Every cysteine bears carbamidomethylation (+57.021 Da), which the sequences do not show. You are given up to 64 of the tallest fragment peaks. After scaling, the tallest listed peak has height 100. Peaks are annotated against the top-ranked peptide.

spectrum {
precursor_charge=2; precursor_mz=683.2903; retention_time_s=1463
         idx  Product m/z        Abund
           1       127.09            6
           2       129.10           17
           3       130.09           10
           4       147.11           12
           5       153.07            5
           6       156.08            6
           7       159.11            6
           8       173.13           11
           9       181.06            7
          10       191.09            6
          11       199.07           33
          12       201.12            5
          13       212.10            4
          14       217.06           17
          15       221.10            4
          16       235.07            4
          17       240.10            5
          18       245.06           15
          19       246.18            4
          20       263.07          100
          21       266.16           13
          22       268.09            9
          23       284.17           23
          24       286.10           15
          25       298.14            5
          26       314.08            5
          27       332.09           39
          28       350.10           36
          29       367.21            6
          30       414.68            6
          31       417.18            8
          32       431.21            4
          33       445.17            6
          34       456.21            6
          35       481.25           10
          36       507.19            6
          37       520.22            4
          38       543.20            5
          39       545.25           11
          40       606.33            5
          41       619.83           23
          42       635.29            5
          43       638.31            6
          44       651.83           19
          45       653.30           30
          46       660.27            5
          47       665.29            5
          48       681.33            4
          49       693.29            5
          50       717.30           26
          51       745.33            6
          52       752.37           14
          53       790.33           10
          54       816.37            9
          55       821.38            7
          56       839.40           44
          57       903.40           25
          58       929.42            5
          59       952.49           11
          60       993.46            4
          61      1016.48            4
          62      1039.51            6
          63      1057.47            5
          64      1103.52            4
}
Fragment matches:
129.10 y1-18
130.09 y1-17
147.11 y1
173.13 internal SI-28
199.07 b2-64
201.12 internal SI
235.07 a2
245.06 b2-18
263.07 b2
266.16 y2-18
284.17 y2
286.10 b3-64
332.09 b3-18
350.10 b3
367.21 y3-64
431.21 y3
445.17 b4-18
481.25 y4-64
545.25 y4
653.30 y6-64
660.27 y5
717.30 y6
752.37 y7-64
816.37 y7
839.40 y8-64
903.40 y8
952.49 y9-64
1016.48 y9
1103.52 y10
Suggested sequence: M(ox)DSISVGDNM(ox)HK - 0.99
Mods: oxidation on M1 and oxidation on M10; Calculated mass: 1364.5701 Da; Organism: Treponema denticola; Residues the ladder does not order: M1-D2

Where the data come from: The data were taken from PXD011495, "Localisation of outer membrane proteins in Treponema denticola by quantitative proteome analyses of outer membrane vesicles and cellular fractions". This sample is of Treponema denticola ATCC 35405 origin. Label-free proteomics of Treponema denticola outer membrane vesicles and cellular fractions to localise outer membrane proteins and lipoproteins. Whole cell samples are compared with other fractions across replicates. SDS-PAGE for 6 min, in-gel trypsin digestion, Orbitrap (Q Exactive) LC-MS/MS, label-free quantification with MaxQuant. Recorded for this sample: strain: ATCC 35405. The protease here was trypsin. Recorded on Q Exactive.